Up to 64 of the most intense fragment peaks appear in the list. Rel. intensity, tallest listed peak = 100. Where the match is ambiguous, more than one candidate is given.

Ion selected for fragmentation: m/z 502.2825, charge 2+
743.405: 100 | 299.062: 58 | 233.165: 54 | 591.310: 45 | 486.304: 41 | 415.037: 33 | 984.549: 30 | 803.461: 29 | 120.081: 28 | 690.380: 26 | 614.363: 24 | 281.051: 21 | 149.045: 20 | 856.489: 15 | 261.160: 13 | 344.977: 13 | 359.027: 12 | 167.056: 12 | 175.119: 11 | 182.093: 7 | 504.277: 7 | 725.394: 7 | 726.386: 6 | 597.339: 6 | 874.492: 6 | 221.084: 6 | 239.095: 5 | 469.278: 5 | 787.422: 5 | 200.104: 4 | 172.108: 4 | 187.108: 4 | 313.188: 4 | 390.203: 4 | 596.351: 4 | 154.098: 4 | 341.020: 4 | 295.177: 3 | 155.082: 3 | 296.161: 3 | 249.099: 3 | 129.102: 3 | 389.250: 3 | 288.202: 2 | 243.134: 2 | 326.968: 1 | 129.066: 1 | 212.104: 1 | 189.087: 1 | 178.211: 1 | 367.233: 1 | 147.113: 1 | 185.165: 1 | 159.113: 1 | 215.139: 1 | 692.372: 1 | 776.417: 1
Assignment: FIEQPTIR - confident, 99%
Mods: none
Chemical formula: C46H74N12O13
Calculated monoisotopic mass: 1002.5498 Da
Precursor error: +0.6 ppm
Matched intensity: 46%
Bonds covered: 7 of 7
From protein: tRNA (guanine(10)-N(2))-methyltransferase TRMT11 (LOC113493410, A0A7E5VFX7)
Location: 40-47
Measured neutral mass: 1002.550 Da
Order taken from the database: none
Peak labels: 175.119: y1; 288.202: y2; 389.250: y3; 486.304: y4; 614.363: y5; 743.405: y6; 856.489: y7; 261.160: b2; 390.203: b3; 469.278: y4-17; 596.351: y5-18; 597.339: y5-17; 725.394: y6-18; 726.386: y6-17; 233.165: a2; 215.139: TI internal; 243.134: IE internal; 120.081: F immonium

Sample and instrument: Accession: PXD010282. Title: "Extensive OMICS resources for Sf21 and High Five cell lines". The study's record names Spodoptera frugiperda and Trichoplusia ni. Proteogenomic resource study building genome assemblies and gene predictions for the insect cell lines Sf21 (Spodoptera frugiperda) and High Five (Trichoplusia ni). Deep proteomes of each cell line were acquired to validate predicted genes; there is no experimental treatment. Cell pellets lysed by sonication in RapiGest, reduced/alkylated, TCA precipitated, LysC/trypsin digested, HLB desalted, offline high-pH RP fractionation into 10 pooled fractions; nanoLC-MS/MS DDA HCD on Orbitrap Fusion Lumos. Sample details: strain: High Five; material: cells; extract: tryptic peptides, high pH reversed-phase prefractionated; method: MaxQuant Andromeda peak list, HCD FTMS. Protease: trypsin. Processing: isotope clusters collapsed and converted to charge 1; other peaks left as measured.